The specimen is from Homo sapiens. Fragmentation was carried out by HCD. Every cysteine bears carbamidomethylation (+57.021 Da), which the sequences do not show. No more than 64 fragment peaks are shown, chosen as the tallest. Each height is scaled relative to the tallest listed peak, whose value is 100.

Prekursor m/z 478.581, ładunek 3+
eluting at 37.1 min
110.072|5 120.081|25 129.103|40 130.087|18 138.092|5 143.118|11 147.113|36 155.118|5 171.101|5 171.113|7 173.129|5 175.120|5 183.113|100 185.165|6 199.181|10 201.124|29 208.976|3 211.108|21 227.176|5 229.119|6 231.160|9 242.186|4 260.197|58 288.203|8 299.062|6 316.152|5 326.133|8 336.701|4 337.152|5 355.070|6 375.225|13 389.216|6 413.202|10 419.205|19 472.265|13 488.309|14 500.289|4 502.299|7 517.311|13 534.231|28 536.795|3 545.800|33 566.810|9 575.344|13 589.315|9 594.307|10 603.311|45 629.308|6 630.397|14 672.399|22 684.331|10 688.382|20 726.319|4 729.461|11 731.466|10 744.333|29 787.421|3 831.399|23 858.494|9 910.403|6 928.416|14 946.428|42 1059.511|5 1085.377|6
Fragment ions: 120.081 (immonium F); 129.103 (y_1-H2O); 130.087 (y_1-NH3); 147.113 (y_1); 201.124 (a_2); 211.108 (b_2-H2O); 229.119 (b_2); 242.186 (y_2-H2O); 260.197 (y_2); 316.152 (a_3); 326.133 (b_3-H2O); 336.701 (y_6++); 375.225 (y_3); 413.202 (int DPSL); 419.205 (int DFR); 472.265 (y_8++); 488.309 (y_4); 534.231 (int DFRD); 536.795 (y_9-H2O++); 545.800 (y_9++); 575.344 (y_5); 594.307 (y_10-H2O++); 603.311 (y_10++); 629.308 (b_5-H2O); 672.399 (y_6); 744.333 (b_6-H2O); 787.421 (y_7); 928.416 (b_8-H2O); 946.428 (b_8); 1059.511 (b_9)
Leading candidate: EVDFRDPSLDLK
How sure: 0.99
Mods: none | Formula: C63H100N16O22 | Calculated monoisotopic mass: 1432.7198 Da | Explained intensity: 61% | Bonds covered: 10 of 11 | Taxon: Homo sapiens | Neutral mass: 1432.721 Da | Residues whose order the peaks leave open: E1-V2